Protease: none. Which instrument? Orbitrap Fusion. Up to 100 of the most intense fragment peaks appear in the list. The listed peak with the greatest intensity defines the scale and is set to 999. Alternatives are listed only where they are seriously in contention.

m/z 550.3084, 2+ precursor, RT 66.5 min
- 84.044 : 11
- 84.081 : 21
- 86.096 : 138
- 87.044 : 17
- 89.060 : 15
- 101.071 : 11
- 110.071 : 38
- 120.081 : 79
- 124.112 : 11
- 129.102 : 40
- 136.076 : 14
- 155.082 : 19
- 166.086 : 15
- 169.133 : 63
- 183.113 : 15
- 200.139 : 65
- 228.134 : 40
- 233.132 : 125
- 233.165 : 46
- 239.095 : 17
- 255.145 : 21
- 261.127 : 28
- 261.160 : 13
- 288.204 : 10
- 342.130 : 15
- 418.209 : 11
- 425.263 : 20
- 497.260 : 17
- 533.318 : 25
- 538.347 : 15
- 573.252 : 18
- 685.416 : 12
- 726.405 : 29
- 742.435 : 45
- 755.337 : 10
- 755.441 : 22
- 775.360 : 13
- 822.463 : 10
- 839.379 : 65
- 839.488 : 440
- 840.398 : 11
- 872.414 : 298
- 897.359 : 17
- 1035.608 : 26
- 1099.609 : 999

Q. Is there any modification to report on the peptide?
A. Yes, the peptide bears oxidation on M1.

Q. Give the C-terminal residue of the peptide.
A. L/I = leucine or isoleucine.

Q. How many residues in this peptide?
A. Length: 9 residues.

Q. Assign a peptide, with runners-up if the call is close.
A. M(ox)LPGFLHRL
Reliability: 0.99

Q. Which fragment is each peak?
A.
ion	m/z
y2	288.204
y3	425.263
y4	538.347
y5	685.416
y6	742.435
y7	839.488
b2	261.127
y7-NH3	822.463
a2	233.132
prec	1099.609
imm. L/I	86.096
imm. H	110.071
imm. F	120.081